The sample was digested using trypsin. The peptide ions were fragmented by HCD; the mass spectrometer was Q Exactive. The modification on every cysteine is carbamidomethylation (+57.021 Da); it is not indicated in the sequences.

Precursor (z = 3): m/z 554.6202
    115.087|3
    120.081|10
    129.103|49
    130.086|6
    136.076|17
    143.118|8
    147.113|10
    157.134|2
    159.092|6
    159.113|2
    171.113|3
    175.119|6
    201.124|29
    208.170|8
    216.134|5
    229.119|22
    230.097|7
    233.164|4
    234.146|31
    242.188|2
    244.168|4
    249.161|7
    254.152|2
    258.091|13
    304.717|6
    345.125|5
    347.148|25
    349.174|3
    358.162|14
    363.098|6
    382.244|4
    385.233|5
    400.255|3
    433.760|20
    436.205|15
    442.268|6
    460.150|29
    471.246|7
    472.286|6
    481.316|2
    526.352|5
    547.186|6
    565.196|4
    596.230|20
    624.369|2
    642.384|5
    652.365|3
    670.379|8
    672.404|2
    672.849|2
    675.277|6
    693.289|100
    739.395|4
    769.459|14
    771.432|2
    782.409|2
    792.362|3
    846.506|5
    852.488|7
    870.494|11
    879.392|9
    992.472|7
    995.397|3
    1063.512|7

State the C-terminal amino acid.
K (lysine).

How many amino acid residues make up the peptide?
15 residues long.

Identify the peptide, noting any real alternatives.
  VEELKALSVPCSDSK (prob. 99%)

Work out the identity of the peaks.
147.113 y1 | 234.146 y2 | 349.174 y3 | 436.205 y4 | 596.230 y5 | 693.289 y6 | 347.148 y6^2 | 792.362 y7 | 879.392 y8 | 992.472 y9 | 1063.512 y10 | 229.119 b2 | 358.162 b3 | 471.246 b4 | 670.379 b6 | 870.494 b8 | 129.103 y1-18 | 130.086 y1-17 | 216.134 y2-18 | 675.277 y6-18 | 652.365 b6-18 | 852.488 b8-18 | 201.124 a2 | 642.384 a6 | 230.097 int(PC-28) | 242.188 int(LK) | 258.091 int(PC) | 345.125 int(PCS) | 363.098 int(CSD) | 400.255 int(KALS) | 442.268 int(ELKA) | 460.150 int(PCSD) | 547.186 int(PCSDS)